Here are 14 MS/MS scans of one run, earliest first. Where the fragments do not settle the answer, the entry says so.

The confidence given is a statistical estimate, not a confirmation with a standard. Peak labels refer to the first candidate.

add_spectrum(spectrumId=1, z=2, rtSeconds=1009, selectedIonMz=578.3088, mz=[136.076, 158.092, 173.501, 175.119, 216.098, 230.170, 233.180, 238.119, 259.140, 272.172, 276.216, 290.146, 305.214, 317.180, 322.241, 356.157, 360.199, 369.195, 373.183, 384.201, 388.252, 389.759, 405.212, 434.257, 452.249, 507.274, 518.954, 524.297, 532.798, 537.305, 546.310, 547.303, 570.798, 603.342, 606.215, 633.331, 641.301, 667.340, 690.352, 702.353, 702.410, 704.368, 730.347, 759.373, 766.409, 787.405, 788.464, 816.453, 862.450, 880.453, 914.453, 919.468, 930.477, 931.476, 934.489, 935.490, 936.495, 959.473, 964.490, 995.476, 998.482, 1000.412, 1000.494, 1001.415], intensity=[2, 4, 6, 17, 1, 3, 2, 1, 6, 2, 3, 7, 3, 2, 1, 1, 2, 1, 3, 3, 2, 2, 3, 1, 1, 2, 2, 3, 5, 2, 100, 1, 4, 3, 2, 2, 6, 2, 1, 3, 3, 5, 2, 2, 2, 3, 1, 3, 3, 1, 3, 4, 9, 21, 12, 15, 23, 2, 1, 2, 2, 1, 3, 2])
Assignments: 175.119 y1+ +R; 633.331 y6+; 704.368 y7+ +A; 452.249 b1+ +[+304.2071]-M[+15.9949]; 667.340 b4+ +ASG; 766.409 b5+ +V; 880.453 b6+ +N; 158.092 y1-NH3+; 259.140 y2-NH3+; 373.183 y3-NH3+; 603.342 b4-CH4SO+; 702.410 b5-CH4SO+; 816.453 b6-CH4SO+; 862.450 b6-H2O+; 546.310 p-CH4SO++; 216.098 int NT; 305.214 intact tag
Best candidate: [+304.2071]-M[+15.9949]ASGVNTR
Confidence: strong
Close rivals: nothing close
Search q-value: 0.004 | Protein match: V-type proton ATPase 116 kDa subunit a 1 (Atp6v0a1, P25286) | Order not shown by the fragments: S3-G4

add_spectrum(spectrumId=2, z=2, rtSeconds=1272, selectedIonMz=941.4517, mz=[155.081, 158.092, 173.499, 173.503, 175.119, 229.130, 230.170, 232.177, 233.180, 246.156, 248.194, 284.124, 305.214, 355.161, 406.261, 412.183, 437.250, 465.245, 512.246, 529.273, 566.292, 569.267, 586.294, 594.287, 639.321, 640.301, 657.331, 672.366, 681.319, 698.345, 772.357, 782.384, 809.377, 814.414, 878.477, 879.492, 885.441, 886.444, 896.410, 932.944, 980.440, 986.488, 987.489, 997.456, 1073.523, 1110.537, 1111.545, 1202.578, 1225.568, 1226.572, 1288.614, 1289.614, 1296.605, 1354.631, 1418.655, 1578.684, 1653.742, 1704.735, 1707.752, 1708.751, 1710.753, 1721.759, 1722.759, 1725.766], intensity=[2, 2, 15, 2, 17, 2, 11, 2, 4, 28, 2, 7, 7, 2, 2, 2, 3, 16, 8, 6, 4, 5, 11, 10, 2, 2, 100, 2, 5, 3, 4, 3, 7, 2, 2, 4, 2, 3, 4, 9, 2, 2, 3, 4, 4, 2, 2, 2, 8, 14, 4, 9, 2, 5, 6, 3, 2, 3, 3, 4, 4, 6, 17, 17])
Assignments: 175.119 y1+ +R; 246.156 y2+ +A; 529.273 y5+ +PGE; 586.294 y6+ +G; 657.331 y7+ +A; 772.357 y8+ +D; 885.441 y9+ +L; 986.488 y10+ +T; 1073.523 y11+ +S; 1288.614 y13+ +SQ; 465.245 b1+ +[+304.2071]-C[+57.0215]; 594.287 b2+ +E; 681.319 b3+ +S; 809.377 b4+ +Q; 896.410 b5+ +S; 997.456 b6+ +T; 1110.537 b7+ +L; 1225.568 b8+ +D; 1296.605 b9+ +A; 158.092 y1-NH3+; 229.130 y2-NH3+; 512.246 y5-NH3+; 569.267 y6-NH3+; 639.321 y7-H2O+; 640.301 y7-NH3+; 980.440 b6-NH3+; 437.250 a1+; 566.292 a2+; 932.944 p-NH3++; 155.081 int GP; 284.124 int PGE; 355.161 int PGEA; 305.214 intact tag; 1111.545 b7+ M+1
Best candidate: [+304.2071]-C[+57.0215]ESQSTLDAGPGEAR
Confidence: very strong
Close rivals: nothing close
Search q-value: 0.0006 | Protein match: Neuronal pentraxin-1 (Nptx1, P47971) | Order not shown by the fragments: P11-E13

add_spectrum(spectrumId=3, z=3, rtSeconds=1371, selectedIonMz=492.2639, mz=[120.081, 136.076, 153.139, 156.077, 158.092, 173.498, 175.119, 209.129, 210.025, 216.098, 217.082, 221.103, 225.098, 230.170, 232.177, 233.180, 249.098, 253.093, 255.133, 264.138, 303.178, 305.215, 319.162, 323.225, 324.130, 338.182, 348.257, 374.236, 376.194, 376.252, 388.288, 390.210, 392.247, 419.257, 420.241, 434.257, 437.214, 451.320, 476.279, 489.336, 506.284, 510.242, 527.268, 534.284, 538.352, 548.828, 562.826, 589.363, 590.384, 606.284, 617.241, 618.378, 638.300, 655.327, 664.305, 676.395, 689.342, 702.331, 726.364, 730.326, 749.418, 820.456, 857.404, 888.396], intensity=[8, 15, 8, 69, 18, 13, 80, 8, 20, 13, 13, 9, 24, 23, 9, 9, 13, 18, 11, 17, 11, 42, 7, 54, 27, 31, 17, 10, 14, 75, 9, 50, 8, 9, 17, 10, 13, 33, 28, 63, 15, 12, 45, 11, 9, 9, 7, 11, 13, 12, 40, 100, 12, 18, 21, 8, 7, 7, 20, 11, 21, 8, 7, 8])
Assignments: 175.119 y1+ +R; 303.178 y2+ +Q; 390.210 y3+ +S; 527.268 y4+ +H; 264.138 y4++; 655.327 y5+ +Q; 726.364 y6+ +A; 857.404 y7+ +M; 376.252 b1+ +[+304.2071]-A; 489.336 b2+ +L; 618.378 b3+ +E; 749.418 b4+ +M; 820.456 b5+ +A; 158.092 y1-NH3+; 510.242 y4-NH3+; 255.133 y4-H2O++; 638.300 y5-NH3+; 319.162 y5-H2O++; 534.284 b7-H2O++; 348.257 a1+; 590.384 a3+; 216.098 int SQ; 225.098 int HS; 305.215 intact tag
Best candidate: [+304.2071]-ALEMAQHSQR
Confidence: very strong
Close rivals: nothing close
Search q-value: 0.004 | Order not shown by the fragments: none

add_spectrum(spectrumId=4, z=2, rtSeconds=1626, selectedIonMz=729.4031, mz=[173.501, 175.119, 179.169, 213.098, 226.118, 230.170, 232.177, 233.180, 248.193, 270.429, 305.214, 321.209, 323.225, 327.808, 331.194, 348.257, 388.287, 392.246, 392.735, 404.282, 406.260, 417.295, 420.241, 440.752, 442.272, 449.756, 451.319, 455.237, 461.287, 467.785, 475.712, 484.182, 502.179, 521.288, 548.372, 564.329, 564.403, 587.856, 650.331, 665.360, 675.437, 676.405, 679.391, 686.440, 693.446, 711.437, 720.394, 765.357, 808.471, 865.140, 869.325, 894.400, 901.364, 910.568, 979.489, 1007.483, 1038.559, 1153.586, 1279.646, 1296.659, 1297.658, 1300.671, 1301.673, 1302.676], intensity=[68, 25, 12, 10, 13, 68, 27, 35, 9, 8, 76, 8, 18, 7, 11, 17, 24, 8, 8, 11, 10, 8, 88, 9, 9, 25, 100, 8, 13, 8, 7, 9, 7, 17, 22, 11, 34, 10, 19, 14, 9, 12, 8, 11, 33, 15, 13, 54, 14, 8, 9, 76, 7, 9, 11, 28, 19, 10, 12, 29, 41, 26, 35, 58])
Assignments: 451.319 y1+ +K[+304.2071]; 564.403 y2+ +I; 693.446 y3+ +E; 808.471 y4+ +D; 1038.559 y6+ +TE; 420.241 b1+ +[+304.2071]-D; 521.288 b2+ +T; 650.331 b3+ +E; 765.357 b4+ +D; 894.400 b5+ +E; 1007.483 b6+ +I; 675.437 y3-H2O+; 392.246 a1+; 979.489 a6+; 720.394 p-H2O++; 305.214 intact tag
Best candidate: [+304.2071]-DTEDEIK[+304.2071]
Confidence: weak
Close rivals: [+304.2071]-DTEDELK[+304.2071] (weak)
The I/L forms fit the peaks equally well.

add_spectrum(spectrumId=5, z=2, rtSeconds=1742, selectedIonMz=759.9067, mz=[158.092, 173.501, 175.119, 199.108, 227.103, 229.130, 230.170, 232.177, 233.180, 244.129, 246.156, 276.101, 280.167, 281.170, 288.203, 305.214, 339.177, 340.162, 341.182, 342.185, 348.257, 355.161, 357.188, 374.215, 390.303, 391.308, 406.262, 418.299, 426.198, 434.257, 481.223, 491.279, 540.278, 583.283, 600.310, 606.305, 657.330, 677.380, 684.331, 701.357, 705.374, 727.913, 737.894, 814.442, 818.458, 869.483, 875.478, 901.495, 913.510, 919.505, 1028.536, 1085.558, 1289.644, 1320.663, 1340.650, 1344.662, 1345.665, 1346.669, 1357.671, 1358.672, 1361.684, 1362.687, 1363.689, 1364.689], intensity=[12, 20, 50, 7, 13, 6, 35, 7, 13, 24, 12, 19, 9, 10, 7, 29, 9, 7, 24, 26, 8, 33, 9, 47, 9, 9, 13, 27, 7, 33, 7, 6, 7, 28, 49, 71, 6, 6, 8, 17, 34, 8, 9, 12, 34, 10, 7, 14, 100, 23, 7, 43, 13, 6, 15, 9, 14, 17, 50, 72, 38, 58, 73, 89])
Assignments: 175.119 y1+ +R; 246.156 y2+ +A; 374.215 y3+ +Q; 600.310 y5+ +PE; 701.357 y6+ +T; 814.442 y7+ +L; 913.510 y8+ +V; 1028.536 y9+ +D; 1085.558 y10+ +G; 434.257 b1+ +[+304.2071]-E; 491.279 b2+ +G; 606.305 b3+ +D; 705.374 b4+ +V; 818.458 b5+ +L; 919.505 b6+ +T; 158.092 y1-NH3+; 229.130 y2-NH3+; 357.188 y3-NH3+; 583.283 y5-NH3+; 684.331 y6-NH3+; 901.495 b6-H2O+; 406.262 a1+; 677.380 a4+; 199.108 int TP; 227.103 int PE; 355.161 int PEQ; 426.198 int PEQA; 305.214 intact tag
Best candidate: [+304.2071]-EGDVLTPEQAR
Confidence: very strong
Close rivals: nothing close
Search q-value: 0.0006 | Protein match: Ribosome assembly factor mrt4 (Mrto4, A6ITL7) | Order not shown by the fragments: P7-E8

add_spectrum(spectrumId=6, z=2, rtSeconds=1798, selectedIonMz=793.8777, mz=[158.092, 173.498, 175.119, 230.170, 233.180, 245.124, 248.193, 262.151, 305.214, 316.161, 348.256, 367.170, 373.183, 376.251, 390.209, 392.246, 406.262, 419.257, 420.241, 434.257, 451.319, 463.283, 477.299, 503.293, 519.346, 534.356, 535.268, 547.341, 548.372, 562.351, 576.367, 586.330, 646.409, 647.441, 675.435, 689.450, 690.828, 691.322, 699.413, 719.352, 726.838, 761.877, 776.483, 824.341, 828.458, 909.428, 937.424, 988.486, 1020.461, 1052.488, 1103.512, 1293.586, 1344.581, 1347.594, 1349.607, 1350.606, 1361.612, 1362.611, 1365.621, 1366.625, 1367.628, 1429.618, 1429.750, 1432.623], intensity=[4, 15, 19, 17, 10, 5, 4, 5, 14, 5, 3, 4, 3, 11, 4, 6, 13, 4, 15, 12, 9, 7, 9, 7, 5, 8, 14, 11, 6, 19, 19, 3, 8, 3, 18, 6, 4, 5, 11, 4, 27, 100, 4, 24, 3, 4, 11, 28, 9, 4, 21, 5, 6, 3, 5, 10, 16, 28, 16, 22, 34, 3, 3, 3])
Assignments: 175.119 y1+ +R; 262.151 y2+ +S; 390.209 y3+ +Q; 503.293 y4+ +L; 1052.488 y8+; 420.241 b1+ +[+304.2071]-D; 535.268 b2+ +D; 824.341 b4+ +C[+57.0215]E; 937.424 b5+ +L; 158.092 y1-NH3+; 245.124 y2-NH3+; 373.183 y3-NH3+; 586.330 y5-CH4SO+; 699.413 y6-CH4SO+; 828.458 y7-CH4SO+; 988.486 y8-CH4SO+; 1103.512 y9-CH4SO+; 1020.461 b6-CH4SO+; 392.246 a1+; 909.428 a5+; 761.877 p-CH4SO++; 305.214 intact tag
Best candidate: [+304.2071]-DDC[+57.0215]ELM[+15.9949]LQSR
Confidence: very strong
Close rivals: nothing close
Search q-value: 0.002 | Order not shown by the fragments: C3-E4

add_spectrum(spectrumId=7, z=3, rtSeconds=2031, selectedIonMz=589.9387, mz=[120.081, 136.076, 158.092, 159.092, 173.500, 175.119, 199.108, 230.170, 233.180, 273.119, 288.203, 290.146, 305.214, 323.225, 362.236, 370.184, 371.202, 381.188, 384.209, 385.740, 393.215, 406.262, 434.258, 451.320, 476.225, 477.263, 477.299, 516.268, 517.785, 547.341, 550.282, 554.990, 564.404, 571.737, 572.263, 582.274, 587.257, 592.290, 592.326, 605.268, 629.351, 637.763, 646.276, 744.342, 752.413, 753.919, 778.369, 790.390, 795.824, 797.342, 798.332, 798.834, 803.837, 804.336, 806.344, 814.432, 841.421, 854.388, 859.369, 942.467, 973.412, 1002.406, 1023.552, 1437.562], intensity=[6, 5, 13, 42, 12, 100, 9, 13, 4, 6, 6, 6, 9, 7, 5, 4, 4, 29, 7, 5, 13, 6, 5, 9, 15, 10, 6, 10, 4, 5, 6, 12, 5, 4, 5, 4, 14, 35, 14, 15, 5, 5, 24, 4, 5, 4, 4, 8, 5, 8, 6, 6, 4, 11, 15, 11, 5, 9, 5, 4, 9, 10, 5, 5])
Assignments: 175.119 y1+ +R; 290.146 y2+ +D; 476.225 y3+ +W; 605.268 y4+ +E; 381.188 y5++ +R; 646.276 y9++; 362.236 b1+ +[+304.2071]-G; 477.263 b2+ +D; 592.290 b3+ +D; 778.369 b4+ +W; 582.274 b7++ +NDR; 797.342 b10++ +EWD; 158.092 y1-NH3+; 273.119 y2-NH3+; 587.257 y4-H2O+; 744.342 y5-NH3+; 859.369 y6-NH3+; 973.412 y7-NH3+; 637.763 y9-NH3++; 159.092 Imm-W; 305.214 intact tag
Best candidate: [+304.2071]-GDDWNDREWDR
Confidence: very strong
Close rivals: nothing close
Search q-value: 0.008 | Order not shown by the fragments: N5-D6

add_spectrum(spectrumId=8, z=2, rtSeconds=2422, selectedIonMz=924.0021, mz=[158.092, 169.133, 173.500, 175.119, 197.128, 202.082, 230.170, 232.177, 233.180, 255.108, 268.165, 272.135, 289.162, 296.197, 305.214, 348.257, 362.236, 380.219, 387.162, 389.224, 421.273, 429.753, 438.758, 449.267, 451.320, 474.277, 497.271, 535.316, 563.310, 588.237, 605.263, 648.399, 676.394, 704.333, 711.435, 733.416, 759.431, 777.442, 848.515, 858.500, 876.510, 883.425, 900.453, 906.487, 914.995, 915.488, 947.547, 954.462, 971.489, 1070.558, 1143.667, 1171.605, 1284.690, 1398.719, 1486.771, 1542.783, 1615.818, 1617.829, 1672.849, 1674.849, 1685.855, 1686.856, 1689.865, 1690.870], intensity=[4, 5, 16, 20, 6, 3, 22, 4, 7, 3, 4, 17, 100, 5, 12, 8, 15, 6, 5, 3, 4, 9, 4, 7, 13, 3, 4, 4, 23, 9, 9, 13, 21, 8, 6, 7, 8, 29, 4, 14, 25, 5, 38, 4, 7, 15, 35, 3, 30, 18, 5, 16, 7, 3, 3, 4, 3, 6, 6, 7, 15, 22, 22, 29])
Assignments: 175.119 y1+ +R; 289.162 y2+ +N; 605.263 y5+ +NSD; 704.333 y6+ +V; 900.453 y8+ +PV; 971.489 y9+ +A; 1070.558 y10+ +V; 1171.605 y11+ +T; 1284.690 y12+ +L; 362.236 b1+ +[+304.2071]-G; 449.267 b2+ +S; 563.310 b3+ +N; 676.394 b4+ +L; 777.442 b5+ +T; 876.510 b6+ +V; 947.547 b7+ +A; 1143.667 b9+ +PV; 158.092 y1-NH3+; 272.135 y2-NH3+; 387.162 y3-NH3+; 588.237 y5-NH3+; 883.425 y8-NH3+; 954.462 y9-NH3+; 759.431 b5-H2O+; 858.500 b6-H2O+; 421.273 a2+; 535.316 a3+; 648.399 a4+; 848.515 a6+; 914.995 p-H2O++; 915.488 p-NH3++; 169.133 int PV-CO; 197.128 int PV; 202.082 int SN; 268.165 int VAP; 296.197 int PVV; 497.271 int PVVNS; 305.214 intact tag
Best candidate: [+304.2071]-GSNLTVAPVVNSDNR
Confidence: very strong
Close rivals: nothing close
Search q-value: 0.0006 | Protein match: Rho GTPase-activating protein 21 (Arhgap21, A0A8I6GDA1) | Order not shown by the fragments: P8-V9, N11-D13

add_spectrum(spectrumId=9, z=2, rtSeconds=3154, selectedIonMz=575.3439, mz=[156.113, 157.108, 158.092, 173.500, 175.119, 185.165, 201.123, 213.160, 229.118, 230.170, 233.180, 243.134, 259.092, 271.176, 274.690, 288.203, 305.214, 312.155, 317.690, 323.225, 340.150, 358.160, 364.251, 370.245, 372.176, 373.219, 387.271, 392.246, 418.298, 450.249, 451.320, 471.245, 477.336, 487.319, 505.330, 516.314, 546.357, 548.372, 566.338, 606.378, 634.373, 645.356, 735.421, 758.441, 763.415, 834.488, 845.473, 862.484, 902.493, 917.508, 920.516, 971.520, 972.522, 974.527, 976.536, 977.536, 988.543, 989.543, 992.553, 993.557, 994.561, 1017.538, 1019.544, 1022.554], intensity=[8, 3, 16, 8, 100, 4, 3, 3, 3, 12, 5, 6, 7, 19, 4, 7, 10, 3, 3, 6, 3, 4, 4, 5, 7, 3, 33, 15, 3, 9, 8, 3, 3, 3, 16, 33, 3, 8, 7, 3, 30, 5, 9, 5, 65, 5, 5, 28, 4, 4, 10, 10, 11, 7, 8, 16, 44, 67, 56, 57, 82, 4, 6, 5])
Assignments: 175.119 y1+ +R; 288.203 y2+ +L; 387.271 y3+ +V; 516.314 y4+ +E; 645.356 y5+ +E; 758.441 y6+ +I; 392.246 b1+ +[+304.2071]-S; 505.330 b2+ +I; 634.373 b3+ +E; 763.415 b4+ +E; 862.484 b5+ +V; 157.108 y1-H2O+; 158.092 y1-NH3+; 271.176 y2-NH3+; 370.245 y3-NH3+; 487.319 b2-H2O+; 364.251 a1+; 477.336 a2+; 606.378 a3+; 735.421 a4+; 834.488 a5+; 566.338 p-H2O++; 185.165 int VL-CO; 201.123 int EV-CO; 213.160 int VL; 229.118 int EV; 243.134 int IE; 259.092 int EE; 340.150 int EEV-H2O; 358.160 int EEV; 372.176 int IEE; 471.245 int IEEV; 305.214 intact tag
Best candidate: [+304.2071]-SIEEVLR
Confidence: weak
Close rivals: [+304.2071]-SLEEVLR (weak)
The I/L forms fit the peaks equally well.

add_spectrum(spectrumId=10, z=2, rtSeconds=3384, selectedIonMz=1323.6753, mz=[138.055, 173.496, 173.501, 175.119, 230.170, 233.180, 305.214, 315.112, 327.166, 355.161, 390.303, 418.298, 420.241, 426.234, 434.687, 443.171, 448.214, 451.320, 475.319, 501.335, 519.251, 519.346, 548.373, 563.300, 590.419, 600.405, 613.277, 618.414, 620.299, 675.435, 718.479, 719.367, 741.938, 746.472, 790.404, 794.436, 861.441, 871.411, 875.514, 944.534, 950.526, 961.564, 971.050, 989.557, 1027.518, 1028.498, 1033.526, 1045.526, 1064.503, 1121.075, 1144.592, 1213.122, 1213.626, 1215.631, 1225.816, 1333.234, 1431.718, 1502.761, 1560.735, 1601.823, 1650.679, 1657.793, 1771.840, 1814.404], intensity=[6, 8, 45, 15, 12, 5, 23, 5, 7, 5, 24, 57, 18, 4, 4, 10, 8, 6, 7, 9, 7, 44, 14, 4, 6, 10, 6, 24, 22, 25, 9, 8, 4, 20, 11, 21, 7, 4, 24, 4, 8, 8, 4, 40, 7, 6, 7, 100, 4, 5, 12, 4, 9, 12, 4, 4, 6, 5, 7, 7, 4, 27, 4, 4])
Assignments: 175.119 y1+ +R; 448.214 y4+ +SGE; 519.251 y5+ +A; 620.299 y6+ +T; 719.367 y7+ +V; 790.404 y8+ +A; 861.441 y9+ +A; 1045.526 y11+ +PS; 1144.592 y12+ +V; 1215.631 y13+ +A; 1560.735 y16+ +GC[+57.0215]Q; 1657.793 y17+ +P; 1771.840 y18+ +N; 1064.503 y22++; 418.298 b1+ +[+304.2071]-L; 519.346 b2+ +T; 618.414 b3+ +V; 675.435 b4+ +G; 746.472 b5+ +A; 875.514 b6+ +E; 989.557 b7+ +N; 1431.718 b11+; 1502.761 b12+ +A; 1601.823 b13+ +V; 1027.518 y11-H2O+; 1028.498 y11-NH3+; 501.335 b2-H2O+; 600.405 b3-H2O+; 390.303 a1+; 590.419 a3+; 718.479 a5+; 961.564 a7+; 315.112 int PGC[+57.0215]; 327.166 int PSAA; 426.234 int PSAAV; 443.171 int PGC[+57.0215]Q; 613.277 int PGC[+57.0215]QAV; 305.214 intact tag
Best candidate: [+304.2071]-LTVGAENPGC[+57.0215]QAVPSAAVTASGER
Confidence: very strong
Close rivals: nothing close
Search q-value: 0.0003 | Protein match: Multiple PDZ domain protein (Mpdz, O55164) | Order not shown by the fragments: G9-Q11, P14-S15, S21-E23

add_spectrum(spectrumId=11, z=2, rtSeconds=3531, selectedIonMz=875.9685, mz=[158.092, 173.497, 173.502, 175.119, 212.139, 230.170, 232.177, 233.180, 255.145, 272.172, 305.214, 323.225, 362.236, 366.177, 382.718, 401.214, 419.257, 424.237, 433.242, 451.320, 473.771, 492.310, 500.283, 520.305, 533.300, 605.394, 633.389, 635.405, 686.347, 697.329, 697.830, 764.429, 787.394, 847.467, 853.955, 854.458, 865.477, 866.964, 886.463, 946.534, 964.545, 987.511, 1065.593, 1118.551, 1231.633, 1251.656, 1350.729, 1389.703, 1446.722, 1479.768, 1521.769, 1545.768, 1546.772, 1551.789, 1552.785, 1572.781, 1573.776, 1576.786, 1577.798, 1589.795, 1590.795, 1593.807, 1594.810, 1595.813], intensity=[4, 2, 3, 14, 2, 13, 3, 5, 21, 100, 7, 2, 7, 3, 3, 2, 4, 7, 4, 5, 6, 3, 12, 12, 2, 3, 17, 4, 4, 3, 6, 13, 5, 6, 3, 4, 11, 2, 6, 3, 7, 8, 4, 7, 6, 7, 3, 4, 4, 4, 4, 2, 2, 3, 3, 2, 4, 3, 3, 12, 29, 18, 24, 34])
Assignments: 175.119 y1+ +R; 272.172 y2+ +P; 401.214 y3+ +E; 500.283 y4+ +V; 686.347 y6+ +GE; 787.394 y7+ +T; 886.463 y8+ +V; 987.511 y9+ +T; 1118.551 y10+ +M; 1231.633 y11+ +L; 1389.703 y13+ +GT; 362.236 b1+ +[+304.2071]-G; 419.257 b2+ +G; 520.305 b3+ +T; 633.389 b4+ +L; 764.429 b5+ +M; 865.477 b6+ +T; 964.545 b7+ +V; 1065.593 b8+ +T; 1251.656 b10+ +GE; 1350.729 b11+ +V; 1479.768 b12+ +E; 158.092 y1-NH3+; 255.145 y2-NH3+; 847.467 b6-H2O+; 946.534 b7-H2O+; 492.310 a3+; 605.394 a4+; 866.964 p-H2O++; 305.214 intact tag
Best candidate: [+304.2071]-GGTLMTVTGEVEPR
Confidence: very strong
Close rivals: nothing close
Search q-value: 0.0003 | Order not shown by the fragments: G9-E10

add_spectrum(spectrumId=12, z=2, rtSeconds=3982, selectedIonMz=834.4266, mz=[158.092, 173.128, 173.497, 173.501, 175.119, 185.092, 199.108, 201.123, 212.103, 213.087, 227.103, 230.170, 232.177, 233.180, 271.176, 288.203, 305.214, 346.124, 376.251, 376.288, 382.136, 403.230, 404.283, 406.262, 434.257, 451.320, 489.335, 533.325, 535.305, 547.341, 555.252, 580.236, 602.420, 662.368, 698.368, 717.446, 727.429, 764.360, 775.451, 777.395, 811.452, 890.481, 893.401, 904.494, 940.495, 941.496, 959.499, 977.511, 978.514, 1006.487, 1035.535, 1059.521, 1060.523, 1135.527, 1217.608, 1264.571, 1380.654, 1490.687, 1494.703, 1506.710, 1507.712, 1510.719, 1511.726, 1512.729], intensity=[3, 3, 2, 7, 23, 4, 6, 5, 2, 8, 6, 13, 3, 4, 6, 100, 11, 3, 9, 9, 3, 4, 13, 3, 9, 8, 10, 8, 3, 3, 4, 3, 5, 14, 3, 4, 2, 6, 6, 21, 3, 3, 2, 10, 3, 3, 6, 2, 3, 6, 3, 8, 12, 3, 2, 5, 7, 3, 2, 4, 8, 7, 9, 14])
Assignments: 175.119 y1+ +R; 288.203 y2+ +I; 403.230 y3+ +D; 764.360 y6+ +MTE; 893.401 y7+ +E; 1006.487 y8+ +L; 1135.527 y9+ +E; 1264.571 y10+ +E; 404.283 b1+ +[+304.2071]-V; 533.325 b2+ +E; 662.368 b3+ +E; 775.451 b4+ +L; 904.494 b5+ +E; 1035.535 b6+ +M; 1380.654 b9+ +TED; 158.092 y1-NH3+; 271.176 y2-NH3+; 376.288 a1+; 346.124 int TED; 305.214 intact tag
Best candidate: [+304.2071]-VEELEMTEDIR
Confidence: very strong
Close rivals: nothing close
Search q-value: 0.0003 | Protein match: Golgi apparatus protein 1 (Glg1, Q62638) | Order not shown by the fragments: T7-E8

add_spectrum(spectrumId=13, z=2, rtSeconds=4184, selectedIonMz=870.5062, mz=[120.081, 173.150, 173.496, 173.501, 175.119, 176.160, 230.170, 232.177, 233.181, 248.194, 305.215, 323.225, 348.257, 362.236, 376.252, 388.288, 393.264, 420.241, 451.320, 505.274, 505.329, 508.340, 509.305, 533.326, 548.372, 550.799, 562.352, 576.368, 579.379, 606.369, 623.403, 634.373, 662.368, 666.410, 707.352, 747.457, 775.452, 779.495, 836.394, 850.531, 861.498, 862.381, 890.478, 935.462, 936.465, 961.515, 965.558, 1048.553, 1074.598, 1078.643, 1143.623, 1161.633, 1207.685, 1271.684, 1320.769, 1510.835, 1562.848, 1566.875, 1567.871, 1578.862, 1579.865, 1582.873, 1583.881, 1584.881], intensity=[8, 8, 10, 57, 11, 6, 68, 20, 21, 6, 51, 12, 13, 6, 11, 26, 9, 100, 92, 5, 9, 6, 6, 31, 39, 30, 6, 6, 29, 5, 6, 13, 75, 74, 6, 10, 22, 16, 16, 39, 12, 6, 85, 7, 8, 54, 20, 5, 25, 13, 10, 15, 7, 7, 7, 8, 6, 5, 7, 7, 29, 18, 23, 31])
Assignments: 451.320 y1+ +K[+304.2071]; 579.379 y2+ +Q; 666.410 y3+ +S; 779.495 y4+ +L; 850.531 y5+ +A; 965.558 y6+ +D; 1078.643 y7+ +I; 1207.685 y8+ +E; 1320.769 y9+ +I; 420.241 b1+ +[+304.2071]-D; 533.326 b2+ +I; 662.368 b3+ +E; 775.452 b4+ +I; 890.478 b5+ +D; 961.515 b6+ +A; 1074.598 b7+ +L; 1161.633 b8+ +S; 562.352 y2-NH3+; 1143.623 b8-H2O+; 1271.684 b9-H2O+; 505.329 a2+; 634.373 a3+; 747.457 a4+; 861.498 p-H2O++; 305.215 intact tag
Best candidate: [+304.2071]-DIEIDALSQK[+304.2071]
Confidence: very strong
Close rivals: nothing close
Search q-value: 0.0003 | Order not shown by the fragments: none

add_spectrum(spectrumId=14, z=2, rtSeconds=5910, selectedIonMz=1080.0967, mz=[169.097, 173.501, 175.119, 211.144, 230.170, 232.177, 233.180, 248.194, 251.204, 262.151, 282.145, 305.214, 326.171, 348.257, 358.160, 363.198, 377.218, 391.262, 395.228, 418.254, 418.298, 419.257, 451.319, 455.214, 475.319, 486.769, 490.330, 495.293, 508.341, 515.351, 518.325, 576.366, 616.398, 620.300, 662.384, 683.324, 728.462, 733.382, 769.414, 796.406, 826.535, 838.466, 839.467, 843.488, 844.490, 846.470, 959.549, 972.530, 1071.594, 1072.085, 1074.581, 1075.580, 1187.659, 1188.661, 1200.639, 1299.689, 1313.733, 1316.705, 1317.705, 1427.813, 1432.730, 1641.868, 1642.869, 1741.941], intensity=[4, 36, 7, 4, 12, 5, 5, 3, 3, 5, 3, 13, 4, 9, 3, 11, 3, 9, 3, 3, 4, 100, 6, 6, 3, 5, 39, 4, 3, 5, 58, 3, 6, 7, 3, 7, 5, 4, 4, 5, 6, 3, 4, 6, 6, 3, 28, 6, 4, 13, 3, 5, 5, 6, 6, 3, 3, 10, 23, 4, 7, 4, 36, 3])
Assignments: 175.119 y1+ +R; 262.151 y2+ +S; 363.198 y3+ +T; 620.300 y5+ +QE; 733.382 y6+ +I; 846.470 y7+ +L; 959.549 y8+ +L; 1074.581 y9+ +D; 1187.659 y10+ +I; 1316.705 y11+ +E; 1641.868 y14+ +PLD; 419.257 b1+ +[+304.2071]-N; 518.325 b2+ +V; 728.462 b4+ +PL; 843.488 b5+ +D; 972.530 b6+ +E; 1200.639 b8+ +ID; 1313.733 b9+ +L; 1299.689 y11-NH3+; 391.262 a1+; 490.330 a2+; 211.144 int PL; 326.171 int PLD; 358.160 int LDE; 455.214 int PLDE; 683.324 int PLDEID; 305.214 intact tag; 844.490 b5+ M+1; 1188.661 y10+ M+1
Best candidate: [+304.2071]-NVPLDEIDLLIQETSR
Confidence: very strong
Close rivals: nothing close
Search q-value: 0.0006 | Protein match: LIM domain kinase 1 (Limk1, P53669) | Order not shown by the fragments: P3-L4, Q12-E13

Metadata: The sample derives from Rattus norvegicus. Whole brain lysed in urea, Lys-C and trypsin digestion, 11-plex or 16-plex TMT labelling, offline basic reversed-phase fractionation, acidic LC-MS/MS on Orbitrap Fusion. Sample conditions: material: whole brain. Enzymatic digestion was performed using trypsin. Fragmentation was carried out by HCD, with Orbitrap Fusion as the instrument.